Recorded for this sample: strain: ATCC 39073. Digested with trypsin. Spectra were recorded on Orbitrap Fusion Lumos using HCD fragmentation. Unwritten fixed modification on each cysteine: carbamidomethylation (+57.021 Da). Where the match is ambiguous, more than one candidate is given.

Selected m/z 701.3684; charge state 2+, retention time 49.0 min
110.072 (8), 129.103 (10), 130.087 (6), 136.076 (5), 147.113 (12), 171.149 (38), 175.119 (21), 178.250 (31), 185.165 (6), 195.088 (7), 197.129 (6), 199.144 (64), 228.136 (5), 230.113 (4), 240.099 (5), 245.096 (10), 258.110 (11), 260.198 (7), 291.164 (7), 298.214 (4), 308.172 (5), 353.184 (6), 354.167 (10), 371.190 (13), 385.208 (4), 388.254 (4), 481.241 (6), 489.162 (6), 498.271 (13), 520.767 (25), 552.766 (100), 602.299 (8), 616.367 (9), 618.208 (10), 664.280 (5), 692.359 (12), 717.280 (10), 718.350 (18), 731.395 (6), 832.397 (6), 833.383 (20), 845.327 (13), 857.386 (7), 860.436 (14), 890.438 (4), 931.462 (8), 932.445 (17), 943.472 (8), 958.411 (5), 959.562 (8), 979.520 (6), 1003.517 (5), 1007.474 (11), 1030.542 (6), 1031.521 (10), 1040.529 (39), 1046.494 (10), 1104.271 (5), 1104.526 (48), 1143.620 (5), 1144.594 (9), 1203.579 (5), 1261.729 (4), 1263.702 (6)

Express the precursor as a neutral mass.
Take the m/z, subtract 1.00728, multiply what remains by 2, and you get 1400.722 Da.

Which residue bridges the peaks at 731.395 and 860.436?
It works out to 129.041, which fits glutamate (E) (residue mass 129.043).

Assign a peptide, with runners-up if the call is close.
* VVVPM(ox)EDEVQIK - 0.99

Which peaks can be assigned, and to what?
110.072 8 ?
129.103 10 y1-H2O
130.087 6 y1-NH3
136.076 5 ?
147.113 12 y1
171.149 38 a2
175.119 21 ?
178.250 31 ?
185.165 6 ?
195.088 7 ?
197.129 6 internal VP
199.144 64 b2
228.136 5 internal VQ
230.113 4 ?
240.099 5 ?
245.096 10 internal PM(ox)
258.110 11 ?
260.198 7 y2
291.164 7 ?
298.214 4 b3
308.172 5 ?
353.184 6 ?
354.167 10 ?
371.190 13 ?
385.208 4 ?
388.254 4 y3
481.241 6 ?
489.162 6 internal PM(ox)ED
498.271 13 ?
520.767 25 y9-CH4SO 2+
552.766 100 y9 2+
602.299 8 y10 2+
616.367 9 y5
618.208 10 internal PM(ox)EDE
664.280 5 ?
692.359 12 p-H2O 2+
717.280 10 internal PM(ox)EDEV
718.350 18 ?
731.395 6 y6
832.397 6 ?
833.383 20 ?
845.327 13 ?
857.386 7 ?
860.436 14 y7
890.438 4 ?
931.462 8 ?
932.445 17 ?
943.472 8 y8-CH4SO
958.411 5 ?
959.562 8 ?
979.520 6 ?
1003.517 5 ?
1007.474 11 y8
1030.542 6 ?
1031.521 10 ?
1040.529 39 y9-CH4SO
1046.494 10 ?
1104.271 5 ?
1104.526 48 y9
1143.620 5 ?
1144.594 9 ?
1203.579 5 ?
1261.729 4 ?
1263.702 6 ?